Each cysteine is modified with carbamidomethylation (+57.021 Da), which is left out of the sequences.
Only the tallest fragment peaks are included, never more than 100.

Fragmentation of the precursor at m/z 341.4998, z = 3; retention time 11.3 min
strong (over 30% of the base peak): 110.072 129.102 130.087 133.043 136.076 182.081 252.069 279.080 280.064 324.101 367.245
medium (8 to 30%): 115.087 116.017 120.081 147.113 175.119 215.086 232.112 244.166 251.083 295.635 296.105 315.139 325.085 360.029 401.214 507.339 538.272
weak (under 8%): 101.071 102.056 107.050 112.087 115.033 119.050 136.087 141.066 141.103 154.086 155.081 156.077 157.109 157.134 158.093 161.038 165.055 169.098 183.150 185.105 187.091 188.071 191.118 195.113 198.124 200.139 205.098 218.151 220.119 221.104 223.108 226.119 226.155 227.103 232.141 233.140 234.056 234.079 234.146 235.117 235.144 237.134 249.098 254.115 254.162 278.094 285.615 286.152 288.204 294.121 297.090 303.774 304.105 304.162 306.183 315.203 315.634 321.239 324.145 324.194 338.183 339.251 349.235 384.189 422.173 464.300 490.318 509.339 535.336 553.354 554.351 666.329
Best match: CVPQHPER
Chance of being right: 0.98
Modifications: only the fixed ones | Molecular formula: C42H67N15O13S | Calculated monoisotopic mass: 1021.4763 Da | Matched intensity: 23% | Bond coverage: 5 of 7 | Source protein: Large ribosomal subunit protein eL33 (RpL35A, Q9VNB9) | Residues: 103-110 | Taxon: Drosophila melanogaster | Neutral mass: 1021.478 Da
Peak assignments: 101.071 [imm(Q)], 102.056 [imm(E)], 110.072 [imm(H)], 112.087 [imm(R-NH3)], 133.043 [a1], 157.109 [y1-H2O], 158.093 [y1-NH3], 175.119 [y1], 232.112 [a2], 286.152 [y2-H2O], 304.162 [y2], 384.189 [y3-NH3], 401.214 [y3], 538.272 [y4], 666.329 [y5]

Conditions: Source species: Drosophila melanogaster. Experimental condition: extract: affinity pull-down. The proteins underwent trypsin digestion. The spectra come from Q Exactive, and fragmentation was by HCD.